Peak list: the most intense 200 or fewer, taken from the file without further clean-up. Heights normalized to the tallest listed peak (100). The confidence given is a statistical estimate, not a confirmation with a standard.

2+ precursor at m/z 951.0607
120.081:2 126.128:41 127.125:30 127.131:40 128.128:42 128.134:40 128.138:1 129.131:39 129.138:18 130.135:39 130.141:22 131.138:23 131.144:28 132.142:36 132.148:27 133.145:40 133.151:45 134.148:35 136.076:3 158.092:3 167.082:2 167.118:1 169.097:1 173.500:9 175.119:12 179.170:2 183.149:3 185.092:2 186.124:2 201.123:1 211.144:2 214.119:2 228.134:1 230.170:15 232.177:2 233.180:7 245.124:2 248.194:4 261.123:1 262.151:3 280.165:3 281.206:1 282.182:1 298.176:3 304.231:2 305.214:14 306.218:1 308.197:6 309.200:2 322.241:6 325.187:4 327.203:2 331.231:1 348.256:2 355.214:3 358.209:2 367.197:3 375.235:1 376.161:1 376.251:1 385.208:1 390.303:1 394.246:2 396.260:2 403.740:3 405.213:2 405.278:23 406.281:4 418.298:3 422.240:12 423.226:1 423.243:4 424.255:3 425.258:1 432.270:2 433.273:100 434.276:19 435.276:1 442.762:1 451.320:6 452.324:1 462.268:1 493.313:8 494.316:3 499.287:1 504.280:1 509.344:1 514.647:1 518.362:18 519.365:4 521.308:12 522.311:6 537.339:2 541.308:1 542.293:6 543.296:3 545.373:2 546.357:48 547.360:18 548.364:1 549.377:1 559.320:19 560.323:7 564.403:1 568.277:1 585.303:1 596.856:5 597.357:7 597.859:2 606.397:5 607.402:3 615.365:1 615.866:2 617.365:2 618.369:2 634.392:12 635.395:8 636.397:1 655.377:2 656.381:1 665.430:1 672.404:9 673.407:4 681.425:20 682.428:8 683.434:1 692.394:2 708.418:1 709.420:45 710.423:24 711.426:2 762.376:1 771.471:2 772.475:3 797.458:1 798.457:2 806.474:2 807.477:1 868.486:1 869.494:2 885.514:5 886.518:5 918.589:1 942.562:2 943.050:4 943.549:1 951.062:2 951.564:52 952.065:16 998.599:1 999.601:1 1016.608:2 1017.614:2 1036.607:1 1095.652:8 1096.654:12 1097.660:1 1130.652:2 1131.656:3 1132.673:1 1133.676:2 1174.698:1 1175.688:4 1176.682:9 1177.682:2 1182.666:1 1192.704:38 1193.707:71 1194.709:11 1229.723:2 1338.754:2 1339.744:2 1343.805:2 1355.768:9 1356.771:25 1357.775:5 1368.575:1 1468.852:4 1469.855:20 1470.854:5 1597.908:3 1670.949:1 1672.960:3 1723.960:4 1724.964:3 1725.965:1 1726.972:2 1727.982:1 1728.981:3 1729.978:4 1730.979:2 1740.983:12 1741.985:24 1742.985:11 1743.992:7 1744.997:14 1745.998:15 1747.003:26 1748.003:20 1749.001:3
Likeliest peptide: [TMTpro]-QIYPPINVLPSLSR
Match confidence: 0.99
PTMs: a TMTpro tag on the N-terminus
Error: -2.0 ppm
Source protein: V-type proton ATPase subunit B, brain isoform (Atp6v1b2, P62815)
Precursor neutral mass: 1900.107 Da
Peak annotations:
* 433.27 = b(1)
* 546.36 = b(2)
* 133.15 = tag reporter
* 709.42 = b(3)
* 128.13 = tag reporter
* 126.13 = tag reporter
* 127.13 = tag reporter
* 133.15 = tag reporter
* 128.13 = tag reporter
* 129.13 = tag reporter
* 130.14 = tag reporter
* 1192.70 = y(11)
* 132.14 = tag reporter
* 134.15 = tag reporter
* 127.13 = tag reporter
* 131.14 = tag reporter
* 132.15 = tag reporter
* 710.42 = b(3) M+1
* 131.14 = tag reporter
* 405.28 = a(1)
* 130.14 = tag reporter
* 681.43 = a(3)
* 434.28 = b(1) M+1
* 559.32 = y(5)
* 129.14 = tag reporter
* 547.36 = b(2) M+1
* 518.36 = a(2)
* 305.21 = cleaved tag
* 521.31 = PPINV internal
* 634.39 = PPINVL internal
* 175.12 = y(1)
* 422.24 = PPIN internal
* 672.40 = y(6)
* 1355.77 = y(12)
* 1095.65 = y(10)
* 682.43 = a(3) M+1
* 635.40 = PPINVL internal M+1
* 560.32 = y(5) M+1
* 522.31 = PPINV internal M+1
* 542.29 = y(5)-NH3
* 308.20 = PPI internal
* 886.52 = y(8) M+1
* 596.86 = y(11)++
* 885.51 = y(8)
* 1175.69 = y(11)-NH3
* 423.24 = PPIN internal M+1
* 519.37 = a(2) M+1
* 1468.85 = y(13)
* 673.41 = y(6) M+1
* 325.19 = PIN internal
* 406.28 = a(1) M+1
* 424.26 = PINV internal
* 136.08 = Y immonium
* 298.18 = LPS internal
* 183.15 = PI-CO internal
* 158.09 = y(1)-NH3
* 543.30 = y(5)-NH3 M+1
* 280.17 = LPS-H2O internal
* 262.15 = y(2)
* 771.47 = y(7)
* 711.43 = b(3) M+2
* 1229.72 = b(8)
* 806.47 = b(4)
* 185.09 = PS internal
* 211.14 = PI internal
* 1016.61 = b(6)
* 655.38 = y(6)-NH3
* 327.20 = INV internal
* 309.20 = PPI internal M+1
* 167.08 = PS-H2O internal
* 1130.65 = b(7)
* 245.12 = y(2)-NH3
* 537.34 = PINVL internal
* 186.12 = NV-CO internal
* 214.12 = NV internal
* 1017.61 = b(6) M+1
* 951.06 = precursor++
* 358.21 = y(3)-NH3
* 692.39 = b(3)-NH3
* 425.26 = PINV internal M+1
* 548.36 = b(2) M+2
* 261.12 = YP internal
* 999.60 = y(9) M+1
* 385.21 = PSLS internal
* 462.27 = y(4)
* 435.28 = b(1) M+2
* 998.60 = y(9)
* 868.49 = y(8)-NH3
* 128.14 = tag reporter
* 306.22 = cleaved tag M+1
* 375.24 = y(3)
* 201.12 = SL internal
* 656.38 = y(6)-NH3 M+1
* 636.40 = PPINVL internal M+2
* 1174.70 = y(11)-H2O
* 683.43 = a(3) M+2
* 541.31 = y(5)-H2O
* 228.13 = IN internal
* 807.48 = b(4) M+1

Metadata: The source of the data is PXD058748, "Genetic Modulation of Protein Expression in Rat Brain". Organism of origin: Rattus norvegicus. The sample: material: whole brain. Peptides were produced with trypsin as the protease. Acquired on Orbitrap Fusion with HCD.